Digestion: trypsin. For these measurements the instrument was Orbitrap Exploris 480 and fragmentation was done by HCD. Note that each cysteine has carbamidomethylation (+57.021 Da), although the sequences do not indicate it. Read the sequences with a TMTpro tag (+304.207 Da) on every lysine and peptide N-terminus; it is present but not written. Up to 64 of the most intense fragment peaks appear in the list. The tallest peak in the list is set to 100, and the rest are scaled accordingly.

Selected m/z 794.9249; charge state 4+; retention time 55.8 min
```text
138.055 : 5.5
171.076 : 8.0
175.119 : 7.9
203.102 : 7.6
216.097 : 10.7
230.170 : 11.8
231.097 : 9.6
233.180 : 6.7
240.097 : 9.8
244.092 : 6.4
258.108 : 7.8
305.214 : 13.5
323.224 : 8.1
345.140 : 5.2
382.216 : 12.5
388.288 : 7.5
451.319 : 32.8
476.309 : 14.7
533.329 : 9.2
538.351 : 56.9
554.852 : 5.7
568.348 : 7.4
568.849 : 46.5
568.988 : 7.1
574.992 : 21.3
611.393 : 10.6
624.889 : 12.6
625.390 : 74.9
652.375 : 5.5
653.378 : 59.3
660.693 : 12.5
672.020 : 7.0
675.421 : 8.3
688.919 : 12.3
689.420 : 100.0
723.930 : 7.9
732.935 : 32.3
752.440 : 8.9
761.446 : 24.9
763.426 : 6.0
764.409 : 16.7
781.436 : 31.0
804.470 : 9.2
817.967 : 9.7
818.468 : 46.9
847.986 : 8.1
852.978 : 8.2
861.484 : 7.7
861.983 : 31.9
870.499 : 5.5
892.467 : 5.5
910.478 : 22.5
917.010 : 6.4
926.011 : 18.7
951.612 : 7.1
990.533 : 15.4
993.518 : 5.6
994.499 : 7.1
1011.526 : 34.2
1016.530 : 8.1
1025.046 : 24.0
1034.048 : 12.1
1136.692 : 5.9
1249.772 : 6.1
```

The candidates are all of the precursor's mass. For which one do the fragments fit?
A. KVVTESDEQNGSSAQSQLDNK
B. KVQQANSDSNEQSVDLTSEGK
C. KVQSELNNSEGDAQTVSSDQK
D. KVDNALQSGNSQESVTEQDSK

It's D: KVDNALQSGNSQESVTEQDSK. Tally of matched b and y ions: 1 for A, 1 for B, 3 for C and 21 for D.

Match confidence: 99%
Fragment matches:
y1 451.32
y2 538.35
y3 653.38
y4 781.44
y5 910.48
y6 1011.53
b3 951.61
b3^2 476.31
b4^2 533.33
b5 1136.69
b5^2 568.85
b6 1249.77
b6^2 625.39
b7^2 689.42
b8^2 732.94
b9^2 761.45
b10^2 818.47
b11^2 861.98
b12^2 926.01
b13^2 990.53
b14^2 1034.05
y4-18 763.43
y4-17 764.41
y4-18^2 382.22
y5-18 892.47
y6-18 993.52
y6-17 994.50
b8-18^2 723.93
b9-18^2 752.44
b11-18^2 852.98
b12-18^2 917.01
b14-18^2 1025.05
internal TE-28 203.10
internal QS 216.10
internal TE 231.10
internal QE-18 240.10
internal QD 244.09
internal QE 258.11
internal SQE 345.14
whole tag 305.21